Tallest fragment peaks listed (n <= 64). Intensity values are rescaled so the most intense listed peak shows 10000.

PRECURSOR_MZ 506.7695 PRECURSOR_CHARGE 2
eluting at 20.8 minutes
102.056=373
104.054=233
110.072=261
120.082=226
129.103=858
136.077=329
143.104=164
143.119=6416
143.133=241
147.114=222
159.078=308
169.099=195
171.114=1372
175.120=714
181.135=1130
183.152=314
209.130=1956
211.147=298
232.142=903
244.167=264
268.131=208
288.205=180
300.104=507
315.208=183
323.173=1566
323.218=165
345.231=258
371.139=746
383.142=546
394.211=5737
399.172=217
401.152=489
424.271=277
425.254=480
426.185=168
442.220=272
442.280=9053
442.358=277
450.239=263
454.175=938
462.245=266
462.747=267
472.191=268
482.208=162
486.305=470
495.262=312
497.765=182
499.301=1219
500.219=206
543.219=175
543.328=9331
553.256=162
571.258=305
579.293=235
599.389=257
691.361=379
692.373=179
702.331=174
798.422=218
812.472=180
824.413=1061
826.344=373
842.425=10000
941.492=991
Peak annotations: [(104.05, "imm. M"), (143.12, "a2+"), (171.11, "b2+"), (175.12, "y1+"), (183.15, "PI-CO internal"), (211.15, "PI internal"), (232.14, "y2+"), (268.13, "b3+"), (300.10, "D[Dehydrated]AM internal"), (345.23, "y3+"), (399.17, "VD[Dehydrated]AM internal"), (401.15, "D[Dehydrated]AMT internal"), (424.27, "y4-H2O+"), (425.25, "y4-NH3+"), (442.28, "y4+"), (462.25, "y9-H2O++"), (462.75, "y9-H2O++ isotope"), (497.77, "precursor-H2O++"), (543.33, "y5+"), (571.26, "b6+"), (824.41, "y8-H2O+"), (842.43, "y8+"), (941.49, "y9+")]
Candidate peptides:
- AVD[Dehydrated]AMTPIGR	high
PTMs: dehydration on D3; Elemental formula: C43H73N13O13S; Precursor error: +7.2 ppm; Share of listed intensity explained: 66%; Backbone bonds with an ion: 8 of 9; Measured neutral mass: 1011.524 Da; Residues whose order the peaks leave open: A4-M5

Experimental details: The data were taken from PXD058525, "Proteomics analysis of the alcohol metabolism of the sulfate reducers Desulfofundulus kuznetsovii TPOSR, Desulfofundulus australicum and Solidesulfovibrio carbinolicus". Sample details: material: cells; genotype: wild type; treatment: electron donor: ethanol; dose: 20 mM; medium: sulfate basal medium with cobalt and vitamin B12; time: mid-exponential phase. Proteins were proteolysed with trypsin. For these measurements the instrument was Orbitrap Exploris 480 and fragmentation was done by HCD.